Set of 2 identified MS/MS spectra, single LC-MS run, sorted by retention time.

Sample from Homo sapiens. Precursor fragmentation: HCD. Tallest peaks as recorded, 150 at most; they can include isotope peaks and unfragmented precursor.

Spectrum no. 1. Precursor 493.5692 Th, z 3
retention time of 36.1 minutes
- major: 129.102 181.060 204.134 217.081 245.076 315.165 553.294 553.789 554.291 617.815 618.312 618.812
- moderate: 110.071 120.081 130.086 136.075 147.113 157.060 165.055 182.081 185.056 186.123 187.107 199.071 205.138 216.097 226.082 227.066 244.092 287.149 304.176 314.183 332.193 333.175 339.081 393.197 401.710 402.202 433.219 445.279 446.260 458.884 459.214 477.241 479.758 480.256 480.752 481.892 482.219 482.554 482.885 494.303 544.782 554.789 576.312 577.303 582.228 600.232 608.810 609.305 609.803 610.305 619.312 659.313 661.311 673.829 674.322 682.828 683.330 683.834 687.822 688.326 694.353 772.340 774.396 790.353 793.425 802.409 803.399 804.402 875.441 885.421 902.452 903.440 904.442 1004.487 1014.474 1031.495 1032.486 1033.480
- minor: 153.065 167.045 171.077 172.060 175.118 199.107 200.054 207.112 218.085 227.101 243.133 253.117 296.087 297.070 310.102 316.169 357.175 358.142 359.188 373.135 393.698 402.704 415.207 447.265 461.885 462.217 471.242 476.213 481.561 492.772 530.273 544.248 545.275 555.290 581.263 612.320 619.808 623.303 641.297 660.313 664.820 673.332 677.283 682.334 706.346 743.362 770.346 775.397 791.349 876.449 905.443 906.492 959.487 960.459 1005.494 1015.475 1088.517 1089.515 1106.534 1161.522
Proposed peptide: NEEFRPEMLQ[Deamidated]GK - fairly confident, 90%; else N[Deamidated]EEFRPEMLQGK - doubtful, 5%
The site of the modification is ambiguous.
Assigned peaks (first sequence): {"147.113": "y1", "204.134": "y2", "333.175": "y3", "446.260": "y4", "577.303": "y5", "706.346": "y6", "803.399": "y7", "402.202": "y7^2", "959.487": "y8", "480.256": "y8^2", "553.789": "y9^2", "618.312": "y10^2", "682.828": "y11^2", "244.092": "b2", "373.135": "b3", "129.102": "y1-H2O", "130.086": "y1-NH3", "186.123": "y2-H2O", "187.107": "y2-NH3", "315.165": "y3-H2O", "688.326": "y6-H2O", "393.197": "y7-H2O^2", "471.242": "y8-H2O^2", "544.782": "y9-H2O^2", "545.275": "y9-NH3^2", "609.305": "y10-H2O^2", "673.829": "y11-H2O^2", "674.322": "y11-NH3^2", "226.082": "b2-H2O", "227.066": "b2-NH3", "216.097": "a2", "358.142": "int PEM", "415.207": "int EFR-H2O", "433.219": "int EFR", "530.273": "int EFRP", "120.081": "imm. F", "205.138": "y2+i", "316.169": "y3-H2O+i", "393.698": "y7-H2O^2+i", "402.704": "y7^2+i", "447.265": "y4+i", "554.291": "y9^2+i", "554.789": "y9^2+2i", "555.290": "y9^2+3i", "609.803": "y10-H2O^2+i", "610.305": "y10-H2O^2+2i", "618.812": "y10^2+i", "619.312": "y10^2+2i", "619.808": "y10^2+3i", "683.330": "y11^2+i", "683.834": "y11^2+2i", "804.402": "y7+i"}

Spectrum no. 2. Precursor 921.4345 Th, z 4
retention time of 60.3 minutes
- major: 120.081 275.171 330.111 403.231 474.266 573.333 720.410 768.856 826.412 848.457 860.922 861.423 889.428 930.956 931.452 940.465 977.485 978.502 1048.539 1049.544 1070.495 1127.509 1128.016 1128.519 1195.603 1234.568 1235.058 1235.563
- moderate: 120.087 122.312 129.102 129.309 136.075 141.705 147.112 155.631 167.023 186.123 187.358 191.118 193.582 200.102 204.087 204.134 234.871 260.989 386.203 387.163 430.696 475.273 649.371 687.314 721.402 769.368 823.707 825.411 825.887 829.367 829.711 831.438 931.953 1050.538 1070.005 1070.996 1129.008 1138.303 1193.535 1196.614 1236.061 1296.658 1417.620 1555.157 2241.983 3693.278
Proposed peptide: [Acetyl]-VSHC[Carbamidomethyl]LELGAASAHYIAGTMEDMTFAEQFVAQAGK - fairly confident, 90%
Assigned peaks: {"147.112": "y1", "204.134": "y2", "275.171": "y3", "403.231": "y4", "474.266": "y5", "573.333": "y6", "720.410": "y7", "848.457": "y8", "977.485": "y9", "1048.539": "y10", "1195.603": "y11", "1296.658": "y12", "826.412": "b15^2", "1070.495": "b29^3", "129.102": "y1-H2O", "186.123": "y2-H2O", "386.203": "y4-NH3", "831.438": "y8-NH3", "200.102": "int AQ", "120.081": "imm. F", "136.075": "imm. Y", "475.273": "y5+i", "1049.544": "y10+i", "1050.538": "y10+2i", "1196.614": "y11+i"}